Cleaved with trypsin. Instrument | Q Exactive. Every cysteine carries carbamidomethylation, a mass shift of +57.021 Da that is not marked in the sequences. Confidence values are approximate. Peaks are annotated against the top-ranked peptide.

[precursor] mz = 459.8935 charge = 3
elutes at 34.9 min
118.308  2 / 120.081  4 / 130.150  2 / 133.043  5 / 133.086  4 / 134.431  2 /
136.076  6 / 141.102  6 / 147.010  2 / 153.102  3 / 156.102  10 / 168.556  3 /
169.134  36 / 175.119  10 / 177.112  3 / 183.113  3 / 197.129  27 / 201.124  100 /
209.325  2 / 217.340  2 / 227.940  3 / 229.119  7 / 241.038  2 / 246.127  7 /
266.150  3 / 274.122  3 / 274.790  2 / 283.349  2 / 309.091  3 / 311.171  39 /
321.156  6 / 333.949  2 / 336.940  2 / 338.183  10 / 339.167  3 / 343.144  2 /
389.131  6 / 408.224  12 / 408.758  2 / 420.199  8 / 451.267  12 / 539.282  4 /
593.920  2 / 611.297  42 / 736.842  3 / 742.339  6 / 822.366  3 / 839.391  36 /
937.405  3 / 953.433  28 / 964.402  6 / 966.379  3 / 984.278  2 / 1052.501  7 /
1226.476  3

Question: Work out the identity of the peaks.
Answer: 175.119 (y(1) +R), 338.183 (y(2) +Y), 451.267 (y(3) +I), 611.297 (y(4) +C), 742.339 (y(5) +M), 839.391 (y(6) +P), 420.199 (y(6)++), 953.433 (y(7) +N), 1052.501 (y(8) +V), 229.119 (b(2) +DI), 539.282 (b(5) +PVN), 321.156 (y(2)-NH3), 822.366 (y(6)-NH3), 201.124 (a(2)), 169.134 (int(PV-CO)), 197.129 (int(PV)), 246.127 (int(CI-CO)), 274.122 (int(CI)), 311.171 (int(PVN)), 343.144 (int(NPM)), 389.131 (int(PMC)), 408.224 (int(PVNP)), 133.043 (imm(C(cam))), 136.076 (imm(Y))

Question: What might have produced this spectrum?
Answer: DIPVNPMCIYR
Certainty: confident, 99%